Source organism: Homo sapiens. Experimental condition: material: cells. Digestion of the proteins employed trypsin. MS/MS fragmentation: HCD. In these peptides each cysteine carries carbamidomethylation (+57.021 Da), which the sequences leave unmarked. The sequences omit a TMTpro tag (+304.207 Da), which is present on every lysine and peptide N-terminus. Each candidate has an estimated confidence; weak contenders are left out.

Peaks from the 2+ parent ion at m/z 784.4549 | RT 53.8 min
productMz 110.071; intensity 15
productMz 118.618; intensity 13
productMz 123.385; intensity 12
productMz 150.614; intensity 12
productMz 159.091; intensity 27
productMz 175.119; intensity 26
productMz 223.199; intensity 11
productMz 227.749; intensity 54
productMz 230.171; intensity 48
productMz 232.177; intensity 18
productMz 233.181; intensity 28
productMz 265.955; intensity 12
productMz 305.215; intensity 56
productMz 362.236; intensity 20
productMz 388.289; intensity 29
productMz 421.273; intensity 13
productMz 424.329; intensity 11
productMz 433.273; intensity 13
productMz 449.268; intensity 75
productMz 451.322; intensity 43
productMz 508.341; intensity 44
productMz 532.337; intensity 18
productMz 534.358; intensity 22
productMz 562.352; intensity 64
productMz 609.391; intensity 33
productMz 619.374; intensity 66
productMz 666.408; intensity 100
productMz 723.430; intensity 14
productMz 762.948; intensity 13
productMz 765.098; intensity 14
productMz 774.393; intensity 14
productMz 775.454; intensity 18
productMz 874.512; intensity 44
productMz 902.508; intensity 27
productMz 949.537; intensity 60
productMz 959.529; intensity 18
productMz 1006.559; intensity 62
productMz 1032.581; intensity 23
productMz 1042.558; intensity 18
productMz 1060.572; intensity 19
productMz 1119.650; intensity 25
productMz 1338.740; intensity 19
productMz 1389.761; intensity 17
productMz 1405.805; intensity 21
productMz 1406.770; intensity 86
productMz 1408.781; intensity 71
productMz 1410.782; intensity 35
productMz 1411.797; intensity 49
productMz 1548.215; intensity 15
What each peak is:
| m/z | ion |
|---|---|
| 451.322 | y1 +K |
| 508.341 | y2 +G |
| 609.391 | y3 +T |
| 666.408 | y4 +G |
| 949.537 | y6 +PW |
| 1006.559 | y7 +G |
| 1119.650 | y8 +L |
| 362.236 | b1 +G |
| 449.268 | b2 +S |
| 562.352 | b3 +L |
| 619.374 | b4 +G |
| 902.508 | b6 +PW |
| 959.529 | b7 +G |
| 1060.572 | b8 +T |
| 1042.558 | b8-H2O |
| 421.273 | a2 |
| 534.358 | a3 |
| 874.512 | a6 |
| 1032.581 | a8 |
| 775.454 | parent-H2O²⁺ |
| 159.091 | imm. W |
| 305.215 | intact tag |
Suggested sequence: GSLGPWGTGK - very high, 99%
Modified residues: only the fixed ones
Matched intensity: 56%
Backbone bonds with an ion: 8 of 9
Protein: SH3 and PX domain-containing protein 2B (SH3PXD2B, A1X283)
Species: Homo sapiens
Measured neutral mass: 1566.895 Da